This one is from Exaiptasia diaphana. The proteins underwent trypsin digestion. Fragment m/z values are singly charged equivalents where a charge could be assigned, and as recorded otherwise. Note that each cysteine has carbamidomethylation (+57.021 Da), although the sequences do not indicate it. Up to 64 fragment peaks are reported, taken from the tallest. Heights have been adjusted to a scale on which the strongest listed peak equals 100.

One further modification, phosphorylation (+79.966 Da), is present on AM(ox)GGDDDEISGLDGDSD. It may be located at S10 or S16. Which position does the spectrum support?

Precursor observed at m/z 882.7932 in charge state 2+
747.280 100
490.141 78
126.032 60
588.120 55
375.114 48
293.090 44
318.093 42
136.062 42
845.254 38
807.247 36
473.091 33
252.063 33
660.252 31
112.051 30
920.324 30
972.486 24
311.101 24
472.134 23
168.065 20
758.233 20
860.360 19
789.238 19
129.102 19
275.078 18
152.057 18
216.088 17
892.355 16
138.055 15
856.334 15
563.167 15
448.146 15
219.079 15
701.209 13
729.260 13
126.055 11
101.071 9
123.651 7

Supporting ion data: y(4) at 473.091, y(5) at 588.120 and y(7) at 758.233. Fit: S16, not S10. The modification resides on S16; written in full, AM(ox)GGDDDEISGLDGDS(ph)D.

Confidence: 99%
Marked peaks: 747.280 [y(8)-H3PO4] | 490.141 [y(5)-H3PO4] | 588.120 [y(5)] | 375.114 [y(4)-H3PO4] | 318.093 [y(3)-H3PO4] | 845.254 [y(8)] | 807.247 [b(8)] | 473.091 [y(4)] | 660.252 [y(7)-H3PO4] | 920.324 [b(9)] | 758.233 [y(7)] | 860.360 [y(9)-H3PO4] | 789.238 [b(8)-H2O] | 856.334 [b(9)-CH4SO] | 563.167 [b(6)] | 448.146 [b(5)] | 219.079 [b(2)] | 701.209 [y(6)]